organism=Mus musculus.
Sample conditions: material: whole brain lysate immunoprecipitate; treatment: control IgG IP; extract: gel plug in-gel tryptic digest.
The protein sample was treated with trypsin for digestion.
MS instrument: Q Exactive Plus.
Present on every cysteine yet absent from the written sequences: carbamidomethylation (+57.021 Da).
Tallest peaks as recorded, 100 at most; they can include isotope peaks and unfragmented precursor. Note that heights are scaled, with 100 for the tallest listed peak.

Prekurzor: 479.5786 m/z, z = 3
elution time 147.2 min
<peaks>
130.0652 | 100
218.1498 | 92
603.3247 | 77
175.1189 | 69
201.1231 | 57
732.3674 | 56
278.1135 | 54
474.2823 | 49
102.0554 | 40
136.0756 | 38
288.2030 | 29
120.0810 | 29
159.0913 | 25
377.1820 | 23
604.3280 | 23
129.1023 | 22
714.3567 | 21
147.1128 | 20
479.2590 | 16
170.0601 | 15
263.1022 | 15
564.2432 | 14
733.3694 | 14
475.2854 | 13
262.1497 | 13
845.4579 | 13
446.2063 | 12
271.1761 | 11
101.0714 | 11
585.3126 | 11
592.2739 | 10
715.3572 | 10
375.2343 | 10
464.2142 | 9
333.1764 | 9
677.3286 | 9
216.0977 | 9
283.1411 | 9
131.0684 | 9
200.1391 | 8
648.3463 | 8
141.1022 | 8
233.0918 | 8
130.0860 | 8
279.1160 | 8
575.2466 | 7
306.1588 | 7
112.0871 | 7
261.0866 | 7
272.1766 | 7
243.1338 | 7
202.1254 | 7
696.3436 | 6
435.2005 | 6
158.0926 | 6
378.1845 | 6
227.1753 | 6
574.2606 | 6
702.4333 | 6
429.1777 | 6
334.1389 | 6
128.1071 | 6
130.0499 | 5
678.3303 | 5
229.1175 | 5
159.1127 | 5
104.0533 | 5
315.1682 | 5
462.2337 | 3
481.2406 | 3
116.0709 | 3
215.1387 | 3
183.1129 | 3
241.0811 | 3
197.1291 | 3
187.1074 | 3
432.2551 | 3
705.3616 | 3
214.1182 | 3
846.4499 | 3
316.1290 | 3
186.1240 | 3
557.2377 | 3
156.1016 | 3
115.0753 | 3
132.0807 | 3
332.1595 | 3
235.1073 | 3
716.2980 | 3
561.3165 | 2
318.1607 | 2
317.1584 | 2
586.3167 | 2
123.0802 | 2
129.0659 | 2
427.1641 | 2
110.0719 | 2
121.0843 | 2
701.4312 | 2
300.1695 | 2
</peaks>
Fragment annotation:
y1 +R 175.12
y2 +L 288.20
y3 +W 474.28
y4 +E 603.32
y5 +E 732.37
y6 +L 845.46
b2 +YN 278.11
b3 +V 377.18
b4 +S 464.21
b5 +Q 592.27
b6 +L 705.36
y1-NH3 158.09
y2-NH3 271.18
y4-H2O 585.31
y5-H2O 714.36
b2-NH3 261.09
b4-H2O 446.21
b5-H2O 574.26
b5-NH3 575.25
int(VS-CO) 159.11
int(NV-CO) 186.12
int(VS) 187.11
int(NV) 214.12
int(LE-CO) 215.14
int(SQ) 216.10
int(LE) 243.13
int(WL-CO) 272.18
int(WL) 300.17
int(VSQ) 315.17
int(EW) 316.13
imm Q 101.07
imm E 102.06
imm R-NH3 112.09
imm Y 136.08
imm W 159.09
b2 iso1 279.12
b3 iso1 378.18
y3 iso1 475.29
y4-H2O iso1 586.32
y4 iso1 604.33
y5-H2O iso1 715.36
y5 iso1 733.37
Putative peptide: YNVSQLEEWLR
Reliability: near certain
Molecular formula: C65H97N17O20; Precursor mass error: +3.1 ppm; Intensity explained: 54%; Backbone bonds with an ion: 9 of 10; Stretches of unproven order: Y1-N2